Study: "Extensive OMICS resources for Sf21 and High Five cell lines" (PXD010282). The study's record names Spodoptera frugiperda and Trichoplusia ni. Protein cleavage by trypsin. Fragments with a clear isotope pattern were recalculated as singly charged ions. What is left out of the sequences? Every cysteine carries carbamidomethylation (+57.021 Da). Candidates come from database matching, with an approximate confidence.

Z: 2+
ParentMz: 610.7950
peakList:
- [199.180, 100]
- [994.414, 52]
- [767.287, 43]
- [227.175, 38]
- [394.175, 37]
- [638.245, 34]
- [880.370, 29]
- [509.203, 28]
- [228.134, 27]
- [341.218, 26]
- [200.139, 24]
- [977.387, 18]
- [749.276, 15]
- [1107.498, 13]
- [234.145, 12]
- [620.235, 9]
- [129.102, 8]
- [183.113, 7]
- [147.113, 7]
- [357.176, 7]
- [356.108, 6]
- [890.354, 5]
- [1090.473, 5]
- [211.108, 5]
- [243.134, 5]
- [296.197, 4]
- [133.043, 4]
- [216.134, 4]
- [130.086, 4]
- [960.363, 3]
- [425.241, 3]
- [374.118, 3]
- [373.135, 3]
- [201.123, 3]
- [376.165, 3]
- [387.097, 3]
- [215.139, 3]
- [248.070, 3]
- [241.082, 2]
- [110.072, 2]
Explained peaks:
* 147.11 = y1
* 234.15 = y2
* 394.18 = y3
* 509.20 = y4
* 638.25 = y5
* 767.29 = y6
* 880.37 = y7
* 994.41 = y8
* 1107.50 = y9
* 227.18 = b2
* 341.22 = b3
* 129.10 = y1-H2O
* 130.09 = y1-NH3
* 216.13 = y2-H2O
* 376.17 = y3-H2O
* 620.24 = y5-H2O
* 749.28 = y6-H2O
* 977.39 = y8-NH3
* 1090.47 = y9-NH3
* 199.18 = a2
* 200.14 = int(LN-CO)
* 215.14 = int(LE-CO)
* 228.13 = int(LN)
* 243.13 = int(LE)
* 248.07 = int(CS)
* 356.11 = int(EED-H2O)
* 357.18 = int(NLE)
* 374.12 = int(EED)
* 133.04 = C(cam) immonium
Proposed peptide: ILNLEEDCSK
Probability correct: 99%
Theoretical neutral mass: 1219.5755 Da | Matched intensity: 93% | Backbone bonds with an ion: 9 of 9 | Protein's organism: Spodoptera frugiperda | Precursor neutral mass: 1219.575 Da